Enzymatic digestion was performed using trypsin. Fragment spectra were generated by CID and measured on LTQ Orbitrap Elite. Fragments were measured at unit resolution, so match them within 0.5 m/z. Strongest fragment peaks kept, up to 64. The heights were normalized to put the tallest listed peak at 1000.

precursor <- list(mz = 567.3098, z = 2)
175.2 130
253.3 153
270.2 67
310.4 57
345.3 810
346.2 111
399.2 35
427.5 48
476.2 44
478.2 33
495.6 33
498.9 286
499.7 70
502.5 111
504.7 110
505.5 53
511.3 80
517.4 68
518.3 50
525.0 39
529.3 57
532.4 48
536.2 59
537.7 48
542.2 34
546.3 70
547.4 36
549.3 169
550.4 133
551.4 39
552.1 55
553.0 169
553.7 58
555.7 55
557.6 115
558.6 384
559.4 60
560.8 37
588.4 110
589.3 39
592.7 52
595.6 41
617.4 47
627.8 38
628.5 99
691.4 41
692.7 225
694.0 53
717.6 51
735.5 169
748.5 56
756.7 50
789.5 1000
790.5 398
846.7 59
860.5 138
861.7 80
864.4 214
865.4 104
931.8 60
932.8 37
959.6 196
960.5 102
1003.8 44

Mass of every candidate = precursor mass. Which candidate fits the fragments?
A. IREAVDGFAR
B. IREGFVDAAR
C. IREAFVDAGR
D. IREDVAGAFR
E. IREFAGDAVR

The answer is IREFAGDAVR, option E. The b and y ions that match come to 6 for A, 6 for B, 8 for C, 7 for D and 13 for E.

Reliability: confident, 99%
Peaks accounted for:
175.2 y1
253.3 b2-NH3
270.2 b2
345.3 y3
399.2 b3
517.4 y5
529.3 b4-NH3
546.3 b4
558.6 p-H2O++
588.4 y6
589.3 y6 13C
617.4 b5
735.5 y7
789.5 b7
790.5 b7 13C
860.5 b8
864.4 y8
865.4 y8 13C
959.6 b9
960.5 b9 13C